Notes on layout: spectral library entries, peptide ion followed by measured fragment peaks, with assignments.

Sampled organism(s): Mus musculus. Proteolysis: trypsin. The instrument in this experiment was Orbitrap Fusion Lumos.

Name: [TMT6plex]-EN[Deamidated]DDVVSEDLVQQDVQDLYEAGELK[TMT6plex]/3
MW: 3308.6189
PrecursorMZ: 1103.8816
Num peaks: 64
101.071 7 imm(Q)
120.081 8
136.076 14 imm(Y)
138.055 12
175.119 8
178.323 29
187.108 11 int VS
201.123 10 int DL-CO
217.082 12 int SE
227.066 9
228.134 13 int VQ
229.118 7 int DL
230.170 52 cleaved tag
240.098 16
244.093 18 int QD
257.124 7 int QQ
293.113 7 int YE
326.135 7
332.109 34 int SED
343.161 16 int QDV
354.141 13
355.125 29
357.177 10 int QDL
359.213 8 b1
372.151 12 int QQD
376.276 81 y1
426.199 11
431.177 12 int VSED
433.297 9
445.193 7 int SEDL
453.209 10
454.193 16
458.188 7 int DVQD
471.220 10 int VQQD
474.239 14 b2
489.360 64 y2
589.267 18 b3
618.403 19 y3
675.424 93 y4
703.309 25
704.294 82 b4
746.461 72 y5
775.366 8 a5
802.377 27
803.362 93 b5
857.493 14 y6-H2O
874.436 9 a6
875.503 61 y6
901.445 31
902.431 100 b6
971.451 15 b7-H2O
989.464 19 b7
1038.566 54 y7
1118.506 19 b8
1151.651 22 y8
1232.546 29
1233.533 96 b9
1266.677 22 y9
1345.630 14
1346.618 43 b10
1394.734 16 y10
1444.694 7
1445.686 28 b11
1493.805 7 y11
Probability correct: 0.99

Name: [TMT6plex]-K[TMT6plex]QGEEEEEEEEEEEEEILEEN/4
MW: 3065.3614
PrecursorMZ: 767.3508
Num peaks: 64
102.055 37 imm(E)
133.061 43 y1
138.055 9
178.323 27
213.087 7
215.139 9 int EI-CO
227.066 22
230.170 18 cleaved tag
231.097 17 int EE-CO
241.082 65 int EE-H2O
243.134 18 int EI
244.093 28 y2-H2O
248.181 14
259.092 68 int EE
262.103 12 y2
284.161 7
352.114 16
370.124 28 int EEE-H2O
372.177 12 int EEI
373.135 6 y3-H2O
376.276 8
388.135 21 int EEE
451.279 6 b4²⁺
480.792 7
499.167 9
515.801 12 b5²⁺
517.177 8 int EEEE
566.323 7
566.819 11
580.321 25 b6²⁺
609.346 9
630.845 6
644.843 46 b7²⁺
652.414 15
695.368 8
702.443 8
709.364 71 b8²⁺
719.942 9
722.700 10
734.729 11
735.060 30
741.064 6
747.408 7
759.888 12
764.879 7 b9-H2O²⁺
773.885 94 b9²⁺
824.410 12
829.402 6 b10-H2O²⁺
832.990 13
833.492 16
838.406 100 b10²⁺
866.834 6
888.930 9
902.928 77 b11²⁺
922.529 6
958.444 9 b12-H2O²⁺
967.448 49 b12²⁺
1022.963 7 b13-H2O²⁺
1031.970 36 b13²⁺
1057.590 8
1087.486 8 b14-H2O²⁺
1096.492 21 b14²⁺
1161.013 12 b15²⁺
1225.533 17 b16²⁺
Probability correct: 0.99

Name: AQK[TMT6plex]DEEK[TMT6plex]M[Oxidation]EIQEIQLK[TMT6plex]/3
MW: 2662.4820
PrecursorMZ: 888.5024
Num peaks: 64
110.071 2
147.113 2
155.126 2
173.149 2
176.159 2
178.327 2
230.170 24 cleaved tag
248.181 6
260.197 2
273.212 2
376.276 13 y1
451.772 2
489.360 6 y2
500.303 3
617.418 8 y3
630.372 2
644.865 3
645.365 3
672.388 4 b4
686.386 2
696.424 3
700.392 2
700.726 4
721.724 2
730.502 5 y4
750.408 3
750.907 6
781.435 4
782.905 3
793.950 2
795.491 2
802.767 3
807.450 3
838.823 3
839.154 6
839.947 2
856.500 2
859.544 4 y5
861.830 5
867.167 7 p-CH4SO³⁺
867.501 26
867.835 100
871.479 2
871.979 3
883.162 5
903.479 2
930.474 2 b6
935.497 2
936.001 6
965.562 2
968.499 3
987.602 5 y6
992.542 3
1024.534 2
1050.584 4
1056.569 3
1082.584 2
1100.687 2 y7
1101.690 2 y7 13C
1171.644 2
1186.666 2
1221.687 2
1222.185 6
1254.682 2
Probability correct: 0.99

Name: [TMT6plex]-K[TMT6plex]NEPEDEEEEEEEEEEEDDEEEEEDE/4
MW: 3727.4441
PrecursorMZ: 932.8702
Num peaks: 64
102.055 44 imm(E)
148.060 36 y1
185.055 12
195.076 8
213.087 16
217.082 9
227.066 14
228.050 7
230.170 9 cleaved tag
231.061 7 int DD
231.097 16 int EE-CO
241.082 91 int EE-H2O
245.077 30 y2-H2O
259.092 82 int EE
263.087 46 y2
338.098 9
342.093 9 int EDD-H2O
342.129 8 int PED
352.114 23
356.109 24
360.104 11 int EDD
370.124 40 int EEE-H2O
374.119 18 y3-H2O
388.135 27 int EEE
415.760 13 b3²⁺
463.146 9
467.141 8
471.136 14
485.151 11
489.146 10 int EEDD
499.167 12
503.162 9 y4-H2O
528.808 14 b5²⁺
582.168 7
586.321 61 b6²⁺
600.178 11
618.189 11
632.204 7 y5-H2O
650.842 35 b7²⁺
701.367 8
715.364 62 b8²⁺
729.220 7
747.230 8
765.888 13
779.885 81 b9²⁺
830.408 12
830.513 21 b3
835.402 7 b10-H2O²⁺
844.406 100 b10²⁺
876.274 7
894.931 11
899.922 12 b11-H2O²⁺
908.927 86 b11²⁺
959.451 6
959.953 10
964.444 9 b12-H2O²⁺
973.448 76 b12²⁺
1023.973 7
1028.964 9 b13-H2O²⁺
1037.970 53 b13²⁺
1093.987 8 b14-NH3²⁺
1102.491 30 b14²⁺
1167.012 15 b15²⁺
1171.635 11 b6
Probability correct: 0.99

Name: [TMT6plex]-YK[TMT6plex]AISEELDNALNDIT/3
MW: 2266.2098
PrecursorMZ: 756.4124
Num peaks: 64
102.055 3 y1-H2O
120.080 3
157.133 3
178.323 11
201.123 8 int IS
202.082 4 int DN-CO
228.134 5 int LN
229.118 4 int LD
230.077 15 int DN
230.170 15 cleaved tag
233.149 4 y2
297.108 3
326.134 3
343.161 15 int LDN
376.275 15
411.267 6 b3²⁺
414.198 4 int LDNA
453.812 4
467.809 13 b4²⁺
511.326 7 b5²⁺
561.850 4
564.978 7
565.312 17
575.847 16 b6²⁺
586.412 14
626.371 9
640.368 57 b7²⁺
643.434 8
658.388 3
679.364 9
688.406 3
696.910 21 b8²⁺
697.412 22 b8²⁺ 13C
705.925 3
714.931 3
745.419 3 b9-H2O²⁺
745.921 4 b9-H2O²⁺ 13C
753.928 3
754.424 74 b9²⁺
761.622 4
788.935 4
797.448 6
797.949 9
802.440 4 b10-H2O²⁺
802.936 10 b10-NH3²⁺
811.445 70 b10²⁺
811.946 100 b10²⁺ 13C
821.527 3 b3
824.457 4
824.960 4
832.966 11
837.959 4 b11-H2O²⁺
838.458 10 b11-NH3²⁺
846.964 51 b11²⁺
847.465 77 b11²⁺ 13C
881.490 6
903.505 3 b12²⁺
904.007 6 b12²⁺ 13C
934.613 5 b4
961.029 4
1009.531 5 b14-NH3²⁺
1010.029 10 b14-NH3²⁺ 13C
1018.041 6 b14²⁺
1018.542 21
Probability correct: 0.99